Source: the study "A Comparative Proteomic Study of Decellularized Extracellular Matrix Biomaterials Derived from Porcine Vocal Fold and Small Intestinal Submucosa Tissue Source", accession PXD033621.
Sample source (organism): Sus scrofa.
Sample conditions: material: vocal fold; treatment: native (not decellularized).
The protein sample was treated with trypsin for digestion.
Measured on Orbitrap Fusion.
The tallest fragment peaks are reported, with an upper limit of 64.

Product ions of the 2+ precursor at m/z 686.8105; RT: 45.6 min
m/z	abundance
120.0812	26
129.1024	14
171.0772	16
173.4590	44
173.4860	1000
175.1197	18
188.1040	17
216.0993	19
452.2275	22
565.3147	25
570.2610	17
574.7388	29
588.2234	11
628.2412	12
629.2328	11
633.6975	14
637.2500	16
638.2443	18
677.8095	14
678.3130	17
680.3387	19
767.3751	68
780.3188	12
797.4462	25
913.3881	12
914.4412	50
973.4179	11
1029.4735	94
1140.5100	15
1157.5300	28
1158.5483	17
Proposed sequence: NTQDFSDINYR - 99%
PTMs: none; Formula: C58H85N17O22; Calculated monoisotopic mass: 1371.6055 Da; Precursor mass error: +0.7 ppm; Explained intensity: 26%; Backbone bonds with an ion: 8 of 10; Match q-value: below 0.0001; Measured neutral mass: 1371.606 Da; Residues whose order the peaks leave open: N1-T2, N9-Y10
Labelled peaks:
* 175.12 = y1
* 452.23 = y3
* 565.31 = y4
* 680.34 = y5
* 767.38 = y6
* 914.44 = y7
* 1029.47 = y8
* 1157.53 = y9
* 216.10 = b2
* 1140.51 = y9-17
* 570.26 = y9-18^2
* 188.10 = a2
* 677.81 = precursor-18^2
* 120.08 = imm. F
* 678.31 = precursor-18^2+i